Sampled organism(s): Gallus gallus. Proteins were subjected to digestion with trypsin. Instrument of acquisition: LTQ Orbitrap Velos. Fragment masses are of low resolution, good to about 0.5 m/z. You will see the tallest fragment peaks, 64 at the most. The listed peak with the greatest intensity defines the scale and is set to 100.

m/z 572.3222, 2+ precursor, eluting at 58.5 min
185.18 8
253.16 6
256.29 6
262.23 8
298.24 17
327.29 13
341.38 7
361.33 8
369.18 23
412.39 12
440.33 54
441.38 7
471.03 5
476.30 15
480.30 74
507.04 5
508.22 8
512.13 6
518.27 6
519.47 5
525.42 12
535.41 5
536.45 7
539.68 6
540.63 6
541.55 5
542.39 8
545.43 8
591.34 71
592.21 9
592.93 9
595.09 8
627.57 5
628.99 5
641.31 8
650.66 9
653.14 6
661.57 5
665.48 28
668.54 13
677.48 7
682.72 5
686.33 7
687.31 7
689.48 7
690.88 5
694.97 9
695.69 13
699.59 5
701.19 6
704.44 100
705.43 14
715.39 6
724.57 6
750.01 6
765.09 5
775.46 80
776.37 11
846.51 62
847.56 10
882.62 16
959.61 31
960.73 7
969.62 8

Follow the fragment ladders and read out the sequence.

Neutral precursor mass: 1142.630 Da, from m/z 572.3222 at charge 2+.

From the C-terminus, the y series, with water plus one proton (19.018) as its origin:
y2 262.23: +243.21 = a gap that fits D + K/Q, or E + N, or G + W, or R + S (order open)
y3 361.33: +99.10 = V
y4 476.30: +114.97 = D
y5 591.34: +115.04 = D
y6 704.44: +113.10 = L/I
y7 775.46: +71.02 = A
y8 846.51: +71.05 = A
y9 959.61: +113.10 = L/I
Step from the last y ion to MH+: 184.03 = a gap that fits A + L/I, or P + S (order open)

The b ladder begins at 1.007 (a proton) and is read from the N-terminus:
b2 185.18: +184.17 = a gap that fits A + L/I, or P + S (order open)
b3 298.24: +113.06 = L/I
b4 369.18: +70.94 = A
b5 440.33: +71.15 = A
b7 668.54: +228.21 = a gap that fits D + L/I, or E + V, or M + P, or N + N (order open)
b9 882.62: +214.08 = a gap that fits D + V, or L/I + T (order open)
b10 969.62: +87.00 = S
From the last b ion to the whole peptide (MH+, less water): 156.01 = R

From these steps alone: [gap 184.17]LAALDDVSR. Any L could be I.

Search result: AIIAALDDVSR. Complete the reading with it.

AI weighs 184.121, for the gap of 184.17.
Total: 1142.630 Da calculated, 1142.630 Da from the precursor.

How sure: 99%
Matched peaks:
y(2)	262.23
y(3)	361.33
y(4)	476.30
y(5)	591.34
y(6)	704.44
y(7)	775.46
y(8)	846.51
y(9)	959.61
y(9)++	480.30
b(2)	185.18
b(3)	298.24
b(4)	369.18
b(5)	440.33
b(7)	668.54
b(9)	882.62
b(10)	969.62
y(6)-H2O	686.33
y(6)-NH3	687.31
b(6)-H2O	535.41
a(4)	341.38
a(5)	412.39
a(6)	525.42
b(5) isotope	441.38
y(5) isotope	592.21
y(6) isotope	705.43
y(7) isotope	776.37
y(8) isotope	847.56
y(9) isotope	960.73